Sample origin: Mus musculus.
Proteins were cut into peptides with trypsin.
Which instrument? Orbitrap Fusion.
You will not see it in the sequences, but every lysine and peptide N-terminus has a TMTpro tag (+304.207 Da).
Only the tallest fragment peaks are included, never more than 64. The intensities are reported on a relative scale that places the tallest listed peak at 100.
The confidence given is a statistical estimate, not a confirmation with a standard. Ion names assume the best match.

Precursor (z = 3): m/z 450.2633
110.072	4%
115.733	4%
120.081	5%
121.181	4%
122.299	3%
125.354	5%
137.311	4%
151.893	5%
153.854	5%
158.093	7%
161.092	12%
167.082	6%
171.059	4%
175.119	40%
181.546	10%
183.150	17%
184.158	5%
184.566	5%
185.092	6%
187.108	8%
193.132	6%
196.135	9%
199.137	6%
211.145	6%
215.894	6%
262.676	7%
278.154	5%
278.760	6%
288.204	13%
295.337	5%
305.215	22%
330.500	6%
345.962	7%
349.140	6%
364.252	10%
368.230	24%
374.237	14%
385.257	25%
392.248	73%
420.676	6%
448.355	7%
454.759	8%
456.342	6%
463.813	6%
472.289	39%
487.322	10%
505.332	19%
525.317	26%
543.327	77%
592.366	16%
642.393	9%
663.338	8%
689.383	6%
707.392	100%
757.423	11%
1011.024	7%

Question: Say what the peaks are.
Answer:
158.093 → y1-17
167.082 → SP-18 internal
175.119 → y1
183.150 → PI-28 internal
185.092 → SP internal
193.132 → y3(2+)
211.145 → PI internal
288.204 → y2
305.215 → whole tag
364.252 → a1
368.230 → y3-17
385.257 → y3
392.248 → b1
472.289 → y4
487.322 → b2-18
505.332 → b2
525.317 → y5-18
543.327 → y5
592.366 → b3
642.393 → y6
689.383 → b4-18
707.392 → b4
757.423 → y7

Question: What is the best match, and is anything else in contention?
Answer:
- SISDVASPIR, probability 99%

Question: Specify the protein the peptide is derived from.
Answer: 480-kDa ankyrinG (Ank3, W6PPR4), residues 1562 to 1571.

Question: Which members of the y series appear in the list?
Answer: y1, y2, y3, y4, y5, y6 and y7.